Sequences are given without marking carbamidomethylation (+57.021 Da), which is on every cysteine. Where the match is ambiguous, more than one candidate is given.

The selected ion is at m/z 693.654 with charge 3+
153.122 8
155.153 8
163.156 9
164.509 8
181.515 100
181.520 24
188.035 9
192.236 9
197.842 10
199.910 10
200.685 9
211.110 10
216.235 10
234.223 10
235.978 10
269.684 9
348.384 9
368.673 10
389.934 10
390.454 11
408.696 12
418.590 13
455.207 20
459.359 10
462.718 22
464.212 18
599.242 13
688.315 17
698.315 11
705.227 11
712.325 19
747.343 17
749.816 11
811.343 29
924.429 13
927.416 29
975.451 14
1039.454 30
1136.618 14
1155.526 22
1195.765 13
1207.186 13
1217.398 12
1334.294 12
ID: DTHSTGLSQIDIM[+15.9949]NDM[+15.9949]LR [0.90]
Molecular formula: C83H139N25O33S2
Bond coverage: 6 of 17
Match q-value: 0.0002
Source protein: Intraflagellar transport protein 81 (IFT81, Q68RJ5)
Precursor neutral mass: 2077.940 Da
Order taken from the database: D1-G6, S8-Q9, M13-R18
Assigned peaks: y6+ (811.343); y7+ (924.429); y7++ (462.718); y8+ (1039.454); b6+ (599.242); b7+ (712.325); b9+ (927.416); b9++ (464.212); b11+ (1155.526); y6-CH4SO+ (747.343); y8-CH4SO+ (975.451); b9-H2O++ (455.207)

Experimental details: Species: Chlamydomonas reinhardtii. Recorded for this sample: strain: CC-4422 (dhc1b-3, mt+); genotype: dhc1b-3 temperature-sensitive dynein-2 heavy chain mutant; material: cilia; treatment: 34 °C for 10 hours, in situ DSSO cross-linking; medium: Tris-acetate-phosphate (TAP); extract: DSSO cross-linked peptides, size exclusion chromatography fraction; fraction: SEC C4. The digestion used trypsin. What were the spectra measured on? Orbitrap Eclipse.